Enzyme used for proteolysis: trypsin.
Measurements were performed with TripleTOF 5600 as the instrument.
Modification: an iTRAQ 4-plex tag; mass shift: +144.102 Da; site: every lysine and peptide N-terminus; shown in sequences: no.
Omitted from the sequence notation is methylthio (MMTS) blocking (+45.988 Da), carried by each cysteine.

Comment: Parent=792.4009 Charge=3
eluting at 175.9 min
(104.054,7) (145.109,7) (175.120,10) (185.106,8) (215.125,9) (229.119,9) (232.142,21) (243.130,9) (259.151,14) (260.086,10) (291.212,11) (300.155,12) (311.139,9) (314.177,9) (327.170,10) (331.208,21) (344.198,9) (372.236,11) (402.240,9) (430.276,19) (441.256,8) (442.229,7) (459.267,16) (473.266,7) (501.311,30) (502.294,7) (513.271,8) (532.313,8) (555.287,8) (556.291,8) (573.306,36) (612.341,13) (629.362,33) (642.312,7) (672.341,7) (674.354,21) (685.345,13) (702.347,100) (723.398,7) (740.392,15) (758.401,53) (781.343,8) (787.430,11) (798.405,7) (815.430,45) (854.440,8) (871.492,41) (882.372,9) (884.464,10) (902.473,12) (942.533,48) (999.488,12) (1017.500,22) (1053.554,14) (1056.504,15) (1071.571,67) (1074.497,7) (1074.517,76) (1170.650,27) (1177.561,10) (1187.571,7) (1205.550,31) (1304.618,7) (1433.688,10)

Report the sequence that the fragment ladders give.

Precursor m/z 792.4009 at 3+ works out to 2374.181 Da neutral mass.

Take water plus a proton (19.018) as the start and read the y series from the C-terminus:
y1 175.120: +156.102 = R
y2 232.142: +57.022 = G
y3 331.208: +99.066 = V
y4 430.276: +99.068 = V
y5 501.311: +71.035 = A
y6 629.362: +128.051 = Q
y7 758.401: +129.039 = E
y8 871.492: +113.091 = L/I
y9 942.533: +71.041 = A
y10 1071.571: +129.038 = E
y11 1170.650: +99.079 = V
The whole peptide (MH+) lies 1204.54 above the last y ion, matching residues not identified by this step

b series, read from the N-terminus, starting from a proton (1.007):
b1 259.151: +258.144 = N with the terminal +144.10
b2 372.236: +113.085 = L/I
b3 459.267: +87.031 = S
b4 573.306: +114.039 = N
b5 702.347: +129.041 = E
b6 815.430: +113.083 = L/I
b7 902.473: +87.043 = S
b8 1017.500: +115.027 = D
b9 1074.517: +57.017 = G
b10 1205.550: +131.033 = M
b11 1304.618: +99.068 = V

The matched peptide reads NLSNEISDGMVEALEQAVVGR and has a calculated mass of 2374.192 Da. Telling L from I takes more than these masses.

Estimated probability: 0.99
Peaks accounted for: 104.05 (M immonium), 145.11 (cleaved tag), 175.12 (y1), 229.12 (int(VE)), 232.14 (y2), 259.15 (b1), 260.09 (int(SDG)), 300.16 (int(VEA)), 314.18 (y3-NH3), 331.21 (y3), 372.24 (b2), 430.28 (y4), 441.26 (b3-H2O), 442.23 (int(ALEQ)), 459.27 (b3), 501.31 (y5), 556.29 (b4-NH3), 573.31 (b4), 612.34 (y6-NH3), 629.36 (y6), 674.35 (a5), 702.35 (b5), 740.39 (y7-H2O), 758.40 (y7), 798.41 (b6-NH3), 815.43 (b6), 871.49 (y8), 884.46 (b7-H2O), 902.47 (b7), 942.53 (y9), 999.49 (b8-H2O), 1017.50 (b8), 1053.55 (y10-H2O), 1056.50 (b9-H2O), 1071.57 (y10), 1074.52 (b9), 1170.65 (y11), 1177.56 (a10), 1187.57 (b10-H2O), 1205.55 (b10), 1304.62 (b11), 1433.69 (b12)